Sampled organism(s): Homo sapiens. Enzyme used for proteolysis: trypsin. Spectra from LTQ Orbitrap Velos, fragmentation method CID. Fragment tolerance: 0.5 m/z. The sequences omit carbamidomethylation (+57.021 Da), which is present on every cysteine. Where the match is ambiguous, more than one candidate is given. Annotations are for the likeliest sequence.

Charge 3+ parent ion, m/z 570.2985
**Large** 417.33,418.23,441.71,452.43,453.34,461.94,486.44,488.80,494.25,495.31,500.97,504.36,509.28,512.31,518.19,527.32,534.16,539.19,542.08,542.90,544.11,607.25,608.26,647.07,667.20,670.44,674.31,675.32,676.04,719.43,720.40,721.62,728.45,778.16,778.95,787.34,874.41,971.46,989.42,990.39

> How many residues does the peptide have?
It contains 14 residues.

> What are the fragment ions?
417.33 -> y3 +YVK[+8.0142], 674.31 -> y5 +EQ, 787.34 -> y6 +L, 874.41 -> y7 +S, 989.42 -> y8 +D, 495.31 -> y8²⁺, 494.25 -> b4, 607.25 -> b5 +L, 720.40 -> b6 +L, 418.23 -> b7²⁺ +D, 461.94 -> b8²⁺ +S, 518.19 -> b9²⁺ +L, 647.07 -> b11²⁺ +EQ, 728.45 -> b12²⁺ +Y, 778.16 -> b13²⁺ +V, 509.28 -> b9-H2O²⁺, 719.43 -> b12-H2O²⁺, 675.32 -> y5 M+1, 990.39 -> y8 M+1

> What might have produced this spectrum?
NHQNLLDSLEQYVK[+8.0142]
Confidence in the match: firm, 99%